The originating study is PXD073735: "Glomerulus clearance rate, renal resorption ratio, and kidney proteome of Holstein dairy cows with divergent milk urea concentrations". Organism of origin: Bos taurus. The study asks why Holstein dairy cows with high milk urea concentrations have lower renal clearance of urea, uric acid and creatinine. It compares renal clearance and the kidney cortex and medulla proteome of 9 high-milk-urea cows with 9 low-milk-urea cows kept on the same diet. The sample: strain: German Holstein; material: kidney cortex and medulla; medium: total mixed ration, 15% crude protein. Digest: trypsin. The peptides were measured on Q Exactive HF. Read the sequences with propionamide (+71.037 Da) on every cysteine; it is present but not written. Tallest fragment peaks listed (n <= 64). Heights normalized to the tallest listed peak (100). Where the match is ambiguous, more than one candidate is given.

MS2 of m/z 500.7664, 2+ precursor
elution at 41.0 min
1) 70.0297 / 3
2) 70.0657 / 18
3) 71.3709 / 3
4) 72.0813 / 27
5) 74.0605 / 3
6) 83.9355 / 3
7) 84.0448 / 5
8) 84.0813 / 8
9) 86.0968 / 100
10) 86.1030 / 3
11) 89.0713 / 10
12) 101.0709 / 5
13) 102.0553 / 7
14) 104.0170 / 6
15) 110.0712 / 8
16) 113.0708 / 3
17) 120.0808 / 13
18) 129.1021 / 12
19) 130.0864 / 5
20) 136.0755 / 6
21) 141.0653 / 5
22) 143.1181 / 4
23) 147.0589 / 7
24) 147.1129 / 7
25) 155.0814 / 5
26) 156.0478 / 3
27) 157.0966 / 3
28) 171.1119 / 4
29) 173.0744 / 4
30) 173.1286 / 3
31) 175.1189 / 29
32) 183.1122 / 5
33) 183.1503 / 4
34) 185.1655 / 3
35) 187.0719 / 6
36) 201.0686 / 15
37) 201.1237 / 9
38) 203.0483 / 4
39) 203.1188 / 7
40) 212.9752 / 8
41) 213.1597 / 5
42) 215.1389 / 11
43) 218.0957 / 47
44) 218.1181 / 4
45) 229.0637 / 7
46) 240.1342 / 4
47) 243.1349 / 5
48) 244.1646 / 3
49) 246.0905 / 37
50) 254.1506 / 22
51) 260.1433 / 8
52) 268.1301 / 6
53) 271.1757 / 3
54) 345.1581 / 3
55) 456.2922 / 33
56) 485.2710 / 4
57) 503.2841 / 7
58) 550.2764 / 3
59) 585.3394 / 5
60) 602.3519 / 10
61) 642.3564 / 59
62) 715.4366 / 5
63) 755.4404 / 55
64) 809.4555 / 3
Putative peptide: ACLGEPLAR
Chance of being right: 0.99
Modified residues: only the fixed ones | Chemical formula: C42H73N13O13S | Monoisotopic mass: 999.5172 Da | Intensity explained: 56% | Cleavages seen: 5 of 8 | Precursor neutral mass: 999.518 Da
Identified fragments: immonium P = 70.07 | immonium E-H2O = 84.04 | immonium L/I = 86.10 | immonium E = 102.06 | int LG-CO = 143.12 | int LG = 171.11 | y1 = 175.12 | int GE = 187.07 | a2 = 218.10 | b2 = 246.09 | int CLG = 345.16 | y4 = 456.29 | y5 = 585.34 | y6 = 642.36 | y7 = 755.44